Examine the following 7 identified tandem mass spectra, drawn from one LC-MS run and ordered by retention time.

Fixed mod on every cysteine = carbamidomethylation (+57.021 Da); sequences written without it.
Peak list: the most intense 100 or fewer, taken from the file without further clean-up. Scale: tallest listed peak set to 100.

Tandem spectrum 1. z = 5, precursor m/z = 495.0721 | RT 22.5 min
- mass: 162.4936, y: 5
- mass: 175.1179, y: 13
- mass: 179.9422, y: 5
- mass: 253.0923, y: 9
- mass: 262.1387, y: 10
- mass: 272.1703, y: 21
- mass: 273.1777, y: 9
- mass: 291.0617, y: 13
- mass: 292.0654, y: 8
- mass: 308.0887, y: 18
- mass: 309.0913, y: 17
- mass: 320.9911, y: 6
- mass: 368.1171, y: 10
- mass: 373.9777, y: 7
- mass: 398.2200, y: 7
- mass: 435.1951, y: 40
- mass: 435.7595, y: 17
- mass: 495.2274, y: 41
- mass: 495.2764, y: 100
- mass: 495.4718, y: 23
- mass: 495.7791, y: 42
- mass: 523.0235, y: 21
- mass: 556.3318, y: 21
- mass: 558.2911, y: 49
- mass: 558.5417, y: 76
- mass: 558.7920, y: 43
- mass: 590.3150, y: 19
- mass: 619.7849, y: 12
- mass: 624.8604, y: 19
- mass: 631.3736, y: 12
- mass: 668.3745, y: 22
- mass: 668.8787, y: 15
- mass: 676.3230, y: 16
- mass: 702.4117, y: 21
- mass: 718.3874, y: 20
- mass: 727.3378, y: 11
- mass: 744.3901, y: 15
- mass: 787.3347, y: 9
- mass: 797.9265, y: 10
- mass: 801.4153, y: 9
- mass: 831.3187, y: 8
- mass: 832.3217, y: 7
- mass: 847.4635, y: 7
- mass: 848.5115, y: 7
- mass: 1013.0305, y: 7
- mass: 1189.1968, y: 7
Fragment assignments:
175.1179  y1
273.1777  y4^2+
435.7595  y7^2+
556.3318  y9^2+
624.8604  y10^2+
668.3745  y11^2+
668.8787  y11^2+ isotope
797.9265  y13^2+
801.4153  b15^2+
847.4635  y14^2+
Best match: LKAAGHEAVCVSHQLPVETLRR, 90%
Formula: C106H179N35O31S

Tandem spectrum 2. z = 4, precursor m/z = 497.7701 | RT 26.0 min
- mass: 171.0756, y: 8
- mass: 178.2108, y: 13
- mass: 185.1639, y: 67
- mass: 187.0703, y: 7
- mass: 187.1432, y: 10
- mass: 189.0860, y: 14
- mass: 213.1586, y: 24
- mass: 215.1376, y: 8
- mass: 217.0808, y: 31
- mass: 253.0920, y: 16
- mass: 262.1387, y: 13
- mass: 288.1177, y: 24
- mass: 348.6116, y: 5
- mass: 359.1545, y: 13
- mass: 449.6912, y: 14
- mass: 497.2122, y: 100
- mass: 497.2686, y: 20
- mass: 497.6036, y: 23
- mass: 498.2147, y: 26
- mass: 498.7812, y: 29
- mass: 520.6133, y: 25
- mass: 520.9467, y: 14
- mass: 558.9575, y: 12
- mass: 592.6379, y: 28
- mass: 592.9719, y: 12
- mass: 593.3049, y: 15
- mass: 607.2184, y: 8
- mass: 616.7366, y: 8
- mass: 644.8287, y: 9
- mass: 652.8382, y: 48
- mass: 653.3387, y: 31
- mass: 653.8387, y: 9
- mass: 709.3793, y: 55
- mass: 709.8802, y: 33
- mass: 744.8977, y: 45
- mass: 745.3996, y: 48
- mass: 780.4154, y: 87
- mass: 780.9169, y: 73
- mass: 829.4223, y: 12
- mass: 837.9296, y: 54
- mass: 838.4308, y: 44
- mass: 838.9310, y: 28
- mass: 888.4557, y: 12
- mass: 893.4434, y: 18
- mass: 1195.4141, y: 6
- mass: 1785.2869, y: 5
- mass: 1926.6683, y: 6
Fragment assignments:
185.1639  a2
187.0703  internal DA
187.1432  internal LT-28
189.0860  internal TD-28
213.1586  b2
215.1376  internal LT
217.0808  internal TD
288.1177  internal TDA
359.1545  internal TDAA
520.6133  y14^3+
520.9467  y14^3+ isotope
558.9575  y15^3+
592.6379  y16^3+
592.9719  y16^3+ isotope
593.3049  y16^3+ 2nd isotope
652.8382  y11^2+
653.3387  y11^2+ isotope
653.8387  y11^2+ 2nd isotope
709.3793  y12^2+
709.8802  y12^2+ isotope
744.8977  y13^2+
745.3996  y13^2+ isotope
780.4154  y14^2+
780.9169  y14^2+ isotope
829.4223  y15-17^2+
837.9296  y15^2+
838.4308  y15^2+ isotope
838.9310  y15^2+ 2nd isotope
888.4557  y16^2+
Best match: VLTDAAINCRSDKLNGLK, 90%
Formula: C83H146N26O28S

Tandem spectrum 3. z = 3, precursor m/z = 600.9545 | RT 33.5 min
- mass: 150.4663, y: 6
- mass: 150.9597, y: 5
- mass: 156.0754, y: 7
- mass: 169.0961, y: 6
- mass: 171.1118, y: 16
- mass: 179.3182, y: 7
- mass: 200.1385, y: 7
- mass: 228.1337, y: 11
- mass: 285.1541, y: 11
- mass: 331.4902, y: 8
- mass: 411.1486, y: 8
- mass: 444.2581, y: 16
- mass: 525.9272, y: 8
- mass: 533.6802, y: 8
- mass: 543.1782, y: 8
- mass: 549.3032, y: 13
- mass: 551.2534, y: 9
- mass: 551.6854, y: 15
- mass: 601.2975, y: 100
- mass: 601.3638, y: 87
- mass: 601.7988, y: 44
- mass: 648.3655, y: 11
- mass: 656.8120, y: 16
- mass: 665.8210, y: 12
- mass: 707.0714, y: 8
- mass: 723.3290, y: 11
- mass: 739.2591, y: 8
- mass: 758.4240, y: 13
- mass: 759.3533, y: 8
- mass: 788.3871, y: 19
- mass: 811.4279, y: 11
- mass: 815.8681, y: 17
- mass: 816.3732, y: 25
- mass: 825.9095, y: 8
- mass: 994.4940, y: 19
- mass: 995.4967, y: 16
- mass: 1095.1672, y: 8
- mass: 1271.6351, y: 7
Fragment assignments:
171.1118  b2
285.1541  b3
656.8120  y11-18^2+
665.8210  y11^2+
723.3290  y12^2+
758.4240  y7
815.8681  y14^2+
816.3732  y14^2+ isotope
Best match: AVNADEPCWGFGPKPR, 90%
Formula: C80H117N23O23S

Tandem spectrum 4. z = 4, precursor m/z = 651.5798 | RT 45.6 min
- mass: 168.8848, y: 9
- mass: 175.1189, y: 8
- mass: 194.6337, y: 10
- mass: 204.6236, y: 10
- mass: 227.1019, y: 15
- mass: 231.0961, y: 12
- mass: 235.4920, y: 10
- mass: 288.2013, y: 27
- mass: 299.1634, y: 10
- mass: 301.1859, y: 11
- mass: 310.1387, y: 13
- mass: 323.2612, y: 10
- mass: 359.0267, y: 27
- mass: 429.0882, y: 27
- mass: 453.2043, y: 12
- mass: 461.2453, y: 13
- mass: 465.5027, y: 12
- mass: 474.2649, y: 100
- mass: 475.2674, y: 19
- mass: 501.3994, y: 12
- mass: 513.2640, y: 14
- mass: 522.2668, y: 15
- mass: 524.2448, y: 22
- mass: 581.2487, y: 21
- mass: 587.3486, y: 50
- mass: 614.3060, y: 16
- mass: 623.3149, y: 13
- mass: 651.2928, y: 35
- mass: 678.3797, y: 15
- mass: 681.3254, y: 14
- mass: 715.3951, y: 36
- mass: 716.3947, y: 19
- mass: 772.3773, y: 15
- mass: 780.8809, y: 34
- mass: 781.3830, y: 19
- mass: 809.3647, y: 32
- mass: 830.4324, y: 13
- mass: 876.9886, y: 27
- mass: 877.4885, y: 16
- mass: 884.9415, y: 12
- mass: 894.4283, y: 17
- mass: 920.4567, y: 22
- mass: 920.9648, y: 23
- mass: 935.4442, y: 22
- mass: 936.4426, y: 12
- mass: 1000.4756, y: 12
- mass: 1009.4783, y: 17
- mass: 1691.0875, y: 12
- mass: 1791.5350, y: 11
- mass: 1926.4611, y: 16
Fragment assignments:
175.1189  y1
227.1019  internal PE
231.0961  internal ET
288.2013  y2
453.2043  b4
474.2649  y4
475.2674  y4 isotope
513.2640  y9-18^2+
522.2668  y9^2+
524.2448  b5
587.3486  y5
623.3149  b6
780.8809  b15^2+
781.3830  b15^2+ isotope
935.4442  b18-18^2+
Best match: TVHDAVSEAIGEHITPETELGELR, 90%
Formula: C111H179N31O41

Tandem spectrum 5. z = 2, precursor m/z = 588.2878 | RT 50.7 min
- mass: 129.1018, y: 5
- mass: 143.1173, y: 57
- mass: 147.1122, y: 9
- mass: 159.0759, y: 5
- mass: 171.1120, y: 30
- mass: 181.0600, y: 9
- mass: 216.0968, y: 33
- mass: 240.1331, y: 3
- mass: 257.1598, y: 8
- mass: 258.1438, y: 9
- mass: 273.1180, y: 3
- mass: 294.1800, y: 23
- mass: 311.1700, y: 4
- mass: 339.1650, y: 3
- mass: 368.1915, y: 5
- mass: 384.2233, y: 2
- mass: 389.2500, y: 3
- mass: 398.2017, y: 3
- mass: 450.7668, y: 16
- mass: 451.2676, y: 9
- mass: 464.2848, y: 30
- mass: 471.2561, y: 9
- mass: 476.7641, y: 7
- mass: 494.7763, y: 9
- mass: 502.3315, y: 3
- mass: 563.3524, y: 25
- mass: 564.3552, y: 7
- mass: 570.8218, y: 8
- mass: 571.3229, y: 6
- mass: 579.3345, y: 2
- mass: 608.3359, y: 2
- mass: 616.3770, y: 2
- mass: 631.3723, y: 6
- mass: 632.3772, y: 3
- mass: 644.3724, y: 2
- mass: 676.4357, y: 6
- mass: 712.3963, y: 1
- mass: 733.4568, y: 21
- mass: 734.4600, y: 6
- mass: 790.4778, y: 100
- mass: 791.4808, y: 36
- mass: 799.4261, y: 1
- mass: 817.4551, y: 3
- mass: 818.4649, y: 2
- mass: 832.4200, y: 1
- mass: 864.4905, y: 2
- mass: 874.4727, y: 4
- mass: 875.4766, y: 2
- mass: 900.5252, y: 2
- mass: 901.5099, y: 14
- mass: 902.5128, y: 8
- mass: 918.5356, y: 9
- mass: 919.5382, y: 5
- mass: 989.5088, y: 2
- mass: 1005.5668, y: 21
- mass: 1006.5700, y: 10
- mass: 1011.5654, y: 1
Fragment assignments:
159.0759  a2
389.2500  y3
502.3315  y4
631.3723  y5
632.3772  y5 isotope
817.4551  y6
818.4649  y6 isotope
874.4727  y7
875.4766  y7 isotope
989.5088  y8
Best match: DADGWELTLR, 90%
Formula: C51H78N14O18

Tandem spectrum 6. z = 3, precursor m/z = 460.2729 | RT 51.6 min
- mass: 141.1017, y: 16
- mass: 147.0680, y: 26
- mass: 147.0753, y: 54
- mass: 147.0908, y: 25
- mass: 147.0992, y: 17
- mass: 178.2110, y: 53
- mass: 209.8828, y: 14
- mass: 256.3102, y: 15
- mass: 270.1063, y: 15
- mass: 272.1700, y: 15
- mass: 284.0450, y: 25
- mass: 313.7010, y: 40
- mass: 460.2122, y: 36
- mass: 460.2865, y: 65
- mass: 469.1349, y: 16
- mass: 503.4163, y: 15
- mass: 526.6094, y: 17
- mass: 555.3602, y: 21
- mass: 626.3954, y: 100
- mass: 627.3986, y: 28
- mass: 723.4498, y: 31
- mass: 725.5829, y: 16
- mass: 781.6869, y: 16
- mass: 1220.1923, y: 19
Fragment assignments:
272.1700  y2
313.7010  y6^2+
555.3602  y5
626.3954  y6
627.3986  y6 isotope
723.4498  y7
Best match: AALAESLPAALVPR, 90%
Formula: C62H107N17O18

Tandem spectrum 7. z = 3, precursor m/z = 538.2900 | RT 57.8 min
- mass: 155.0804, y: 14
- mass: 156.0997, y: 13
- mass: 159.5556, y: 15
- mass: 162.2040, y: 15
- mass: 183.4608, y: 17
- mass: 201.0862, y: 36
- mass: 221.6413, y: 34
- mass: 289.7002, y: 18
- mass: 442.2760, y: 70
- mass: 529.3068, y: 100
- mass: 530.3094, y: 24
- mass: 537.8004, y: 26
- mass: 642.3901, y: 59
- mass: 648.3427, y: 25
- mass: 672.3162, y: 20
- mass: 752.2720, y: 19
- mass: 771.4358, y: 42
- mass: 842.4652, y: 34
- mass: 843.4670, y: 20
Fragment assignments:
201.0862  b2
221.6413  y4^2+
442.2760  y4
529.3068  y5
530.3094  y5 isotope
642.3901  y6
672.3162  b7
771.4358  y7
842.4652  y8
843.4670  y8 isotope
Best match: EAELSAAVAELSPLGR, 90%
Formula: C69H117N19O25

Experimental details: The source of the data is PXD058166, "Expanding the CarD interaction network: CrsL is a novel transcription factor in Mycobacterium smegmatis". Origin (species): Mycolicibacterium smegmatis. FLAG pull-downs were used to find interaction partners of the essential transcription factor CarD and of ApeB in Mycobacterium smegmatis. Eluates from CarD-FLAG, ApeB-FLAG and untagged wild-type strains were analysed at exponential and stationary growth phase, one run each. Sample conditions: material: cells; genotype: CarD-FLAG; treatment: anhydrotetracycline induction; dose: 1 ng/mL anhydrotetracycline; time: stationary phase (24 h); medium: Middlebrook 7H9 with 0.2% glycerol and 0.05% Tween 80; extract: anti-FLAG immunoprecipitation eluate. Proteolytic enzyme: trypsin. Instrument: Orbitrap Fusion Lumos, HCD.